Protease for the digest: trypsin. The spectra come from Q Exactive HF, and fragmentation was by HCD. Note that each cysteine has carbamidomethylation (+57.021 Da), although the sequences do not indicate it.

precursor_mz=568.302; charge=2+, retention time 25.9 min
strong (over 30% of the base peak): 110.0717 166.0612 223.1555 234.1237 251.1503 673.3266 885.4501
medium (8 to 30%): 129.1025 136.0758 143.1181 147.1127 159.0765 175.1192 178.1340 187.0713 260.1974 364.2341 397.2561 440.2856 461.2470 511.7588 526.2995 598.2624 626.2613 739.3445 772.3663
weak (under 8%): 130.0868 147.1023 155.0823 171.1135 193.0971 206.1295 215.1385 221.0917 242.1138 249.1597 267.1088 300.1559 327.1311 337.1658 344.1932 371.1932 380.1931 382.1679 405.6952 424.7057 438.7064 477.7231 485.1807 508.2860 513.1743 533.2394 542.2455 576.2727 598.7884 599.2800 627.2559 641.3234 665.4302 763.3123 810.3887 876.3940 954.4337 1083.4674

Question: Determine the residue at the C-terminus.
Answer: The residue is lysine (K).

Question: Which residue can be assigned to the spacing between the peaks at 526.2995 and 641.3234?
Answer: The gap amounts to 115.0239; the matching residue is aspartate (D) at residue mass 115.0269.

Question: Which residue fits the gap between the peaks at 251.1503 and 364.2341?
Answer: A residue mass of 113.0841, that of leucine or isoleucine (L/I), matches the observed gap of 113.0838.

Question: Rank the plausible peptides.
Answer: LHIMDEHLK
Confidence in the match: 99%
Runners-up: none close

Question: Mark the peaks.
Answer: imm H 110.0717, y1-H2O 129.1025, y1-NH3 130.0868, y1 147.1127, a2 223.1555, b2 251.1503, y2 260.1974, internal EH 267.1088, b3 364.2341, internal EHL 380.1931, y3 397.2561, b7²⁺ 438.7064, y4-H2O 508.2860, y8²⁺ 511.7588, internal MDEH 513.1743, y4 526.2995, y5 641.3234, b6 739.3445, y6 772.3663, y7 885.4501
Further peaks fit a co-eluting peptide: AVEAVPKPPVK/2 at m/z 567.85, with b2 171.1135, b3 300.1559, b4 371.1932, y4 440.2856, y6 665.4302